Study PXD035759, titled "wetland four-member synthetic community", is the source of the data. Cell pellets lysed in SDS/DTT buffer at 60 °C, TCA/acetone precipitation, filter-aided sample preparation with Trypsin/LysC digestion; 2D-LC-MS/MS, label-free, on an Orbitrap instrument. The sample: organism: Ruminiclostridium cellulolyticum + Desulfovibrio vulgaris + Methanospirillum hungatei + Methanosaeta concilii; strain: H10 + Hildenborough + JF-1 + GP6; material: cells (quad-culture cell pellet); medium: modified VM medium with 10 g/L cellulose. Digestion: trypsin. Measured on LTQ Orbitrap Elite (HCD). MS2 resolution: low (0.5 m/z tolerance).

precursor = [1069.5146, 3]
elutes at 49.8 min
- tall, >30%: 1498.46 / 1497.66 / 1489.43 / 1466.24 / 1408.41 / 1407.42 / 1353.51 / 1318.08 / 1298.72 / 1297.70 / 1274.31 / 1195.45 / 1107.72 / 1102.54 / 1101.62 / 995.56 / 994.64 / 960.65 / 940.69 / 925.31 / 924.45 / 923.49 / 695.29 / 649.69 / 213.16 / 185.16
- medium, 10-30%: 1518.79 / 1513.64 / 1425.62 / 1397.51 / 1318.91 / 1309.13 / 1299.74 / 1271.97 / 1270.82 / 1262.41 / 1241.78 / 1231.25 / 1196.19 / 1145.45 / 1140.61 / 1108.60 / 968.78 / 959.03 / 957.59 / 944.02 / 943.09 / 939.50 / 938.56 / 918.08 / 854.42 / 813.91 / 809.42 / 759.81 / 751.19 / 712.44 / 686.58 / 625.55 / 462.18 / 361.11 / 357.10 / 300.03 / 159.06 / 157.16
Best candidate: IVSDSASSATSM[Oxidation]QLWLDQYLAPNDAELHK, 0.90
Mods: oxidation on M12
Theoretical neutral mass: 3205.5238 Da
Error: -0.6 ppm
Share of listed intensity explained: 37%
Bond coverage: 13 of 28
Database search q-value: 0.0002
From protein: Extracellular solute-binding protein family 1 (Ccel_1025, B8I9C7)
Location: 389-417
Organism: Ruminiclostridium cellulolyticum
Order taken from the database: I1-V2, D4-S5, S8-A9, T10-W15, D17-Q18, P22-N23, D24-K29
Explained peaks: 159.06: imm W; 185.16: a2; 213.16: b2; 300.03: b3; 462.18: y8++; 712.44: y6; 809.42: y7-NH3; 813.91: y14++; 923.49: y8; 968.78: b18++; 994.64: y9; 995.56: y9 isotope; 1107.72: y10; 1108.60: y10 isotope; 1195.45: y20++; 1270.82: y11; 1274.31: y22++; 1318.08: y23++; 1353.51: y24++; 1497.66: y27++; 1513.64: y13